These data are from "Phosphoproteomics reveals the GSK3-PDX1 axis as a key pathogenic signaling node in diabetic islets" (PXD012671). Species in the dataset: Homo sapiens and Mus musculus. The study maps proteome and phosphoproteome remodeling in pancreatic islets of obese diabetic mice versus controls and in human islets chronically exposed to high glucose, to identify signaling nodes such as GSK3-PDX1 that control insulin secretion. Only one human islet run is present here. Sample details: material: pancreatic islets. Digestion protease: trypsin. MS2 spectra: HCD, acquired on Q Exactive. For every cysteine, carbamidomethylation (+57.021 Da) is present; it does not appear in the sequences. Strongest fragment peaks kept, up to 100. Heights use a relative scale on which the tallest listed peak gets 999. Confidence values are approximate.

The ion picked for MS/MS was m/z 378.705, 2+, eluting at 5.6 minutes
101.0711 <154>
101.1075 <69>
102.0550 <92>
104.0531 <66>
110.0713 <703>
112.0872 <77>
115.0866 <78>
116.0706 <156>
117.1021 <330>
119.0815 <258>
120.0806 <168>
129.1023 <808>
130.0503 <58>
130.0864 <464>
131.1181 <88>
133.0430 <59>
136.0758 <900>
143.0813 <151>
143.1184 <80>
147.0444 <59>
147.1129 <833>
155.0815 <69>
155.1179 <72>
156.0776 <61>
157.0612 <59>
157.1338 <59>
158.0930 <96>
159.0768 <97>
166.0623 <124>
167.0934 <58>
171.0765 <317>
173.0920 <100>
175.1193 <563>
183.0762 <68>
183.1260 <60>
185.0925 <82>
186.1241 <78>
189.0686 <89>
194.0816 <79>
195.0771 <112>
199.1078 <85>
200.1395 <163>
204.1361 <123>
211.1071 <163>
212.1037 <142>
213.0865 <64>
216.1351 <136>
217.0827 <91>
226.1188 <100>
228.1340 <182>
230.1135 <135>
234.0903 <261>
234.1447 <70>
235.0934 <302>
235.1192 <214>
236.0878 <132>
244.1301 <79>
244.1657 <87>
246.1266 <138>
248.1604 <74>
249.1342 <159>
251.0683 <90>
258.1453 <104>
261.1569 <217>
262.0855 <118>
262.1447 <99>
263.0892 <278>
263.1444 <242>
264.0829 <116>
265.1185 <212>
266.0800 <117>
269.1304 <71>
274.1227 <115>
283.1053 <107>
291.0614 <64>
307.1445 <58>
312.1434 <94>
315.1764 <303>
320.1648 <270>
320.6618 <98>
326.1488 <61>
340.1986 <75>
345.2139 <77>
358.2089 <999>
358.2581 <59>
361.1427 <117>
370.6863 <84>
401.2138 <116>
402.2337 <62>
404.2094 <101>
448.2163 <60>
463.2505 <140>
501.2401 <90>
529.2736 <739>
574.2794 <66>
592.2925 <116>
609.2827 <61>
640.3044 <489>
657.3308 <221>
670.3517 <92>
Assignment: VQGNPGGK [99%]
Chemical formula: C31H53N11O11
Theoretical neutral mass: 755.3926 Da
Intensity explained: 36%
Backbone bonds with an ion: 6 of 7
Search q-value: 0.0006
Measured neutral mass: 755.395 Da
Fragment matches:
- 358.2089: y4
- 147.1129: y1
- 129.1023: y1-18
- 529.2736: y6
- 640.3044: y7-17
- 130.0864: y1-17
- 657.3308: y7
- 261.1569: y3
- 228.1340: b2
- 211.1071: b2-17
- 200.1395: a2
- 101.0711: Imm-Q
- 212.1037: int(PGG)
- 204.1361: y2
- 592.2925: b7-18
- 320.6618: y7-17(2+)
- 244.1301: y3-17
- 186.1241: y2-18
- 340.1986: y4-18
- 101.1075: Imm-K
- 326.1488: int(GNPG)